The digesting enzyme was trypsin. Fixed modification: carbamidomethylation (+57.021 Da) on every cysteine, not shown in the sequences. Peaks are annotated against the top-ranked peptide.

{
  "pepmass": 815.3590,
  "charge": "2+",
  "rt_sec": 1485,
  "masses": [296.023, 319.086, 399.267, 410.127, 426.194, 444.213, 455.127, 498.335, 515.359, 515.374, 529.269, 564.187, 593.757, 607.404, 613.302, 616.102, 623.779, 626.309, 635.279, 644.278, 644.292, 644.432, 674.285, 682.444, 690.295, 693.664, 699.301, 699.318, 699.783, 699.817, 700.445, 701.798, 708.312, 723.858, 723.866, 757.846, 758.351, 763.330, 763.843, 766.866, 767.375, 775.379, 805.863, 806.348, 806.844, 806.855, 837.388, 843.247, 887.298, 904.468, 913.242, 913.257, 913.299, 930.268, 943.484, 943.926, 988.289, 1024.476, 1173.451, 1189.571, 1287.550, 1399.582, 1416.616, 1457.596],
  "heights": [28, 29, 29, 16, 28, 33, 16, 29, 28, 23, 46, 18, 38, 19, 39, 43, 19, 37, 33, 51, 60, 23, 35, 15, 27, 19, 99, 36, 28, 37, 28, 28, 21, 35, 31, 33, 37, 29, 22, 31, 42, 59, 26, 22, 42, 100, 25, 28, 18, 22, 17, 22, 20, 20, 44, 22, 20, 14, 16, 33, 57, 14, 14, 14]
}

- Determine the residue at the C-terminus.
  It is arginine (R).

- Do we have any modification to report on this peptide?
  Modified: yes (phosphorylation on Y5 and phosphorylation on Y6).

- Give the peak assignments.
  y4 (515.359), y6 (700.445), y7 (943.484), y8^2 (593.757), y9 (1287.550), y9^2 (644.278), y10^2 (708.312), y11^2 (757.846), b4 (444.213), b6 (930.268), y3-NH3 (399.267), y4-NH3 (498.335), y9-H2O^2 (635.279), y10-H2O^2 (699.301), y10-NH3^2 (699.783), b4-H2O (426.194), b6-NH3 (913.242), precursor-H2O^2 (806.348), precursor-NH3^2 (806.844), y11^2 iso1 (758.351)

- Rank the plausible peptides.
  - DVQTY(+79.97)Y(+79.97)GQVLKR (0.98)

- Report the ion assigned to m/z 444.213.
  The ion observed at m/z 444.213 is b4. It represents the first 4 residues (DVQT), charge 1+.

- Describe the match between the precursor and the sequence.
  m/z calculated: 815.3573. Resulting error: +2.1 ppm.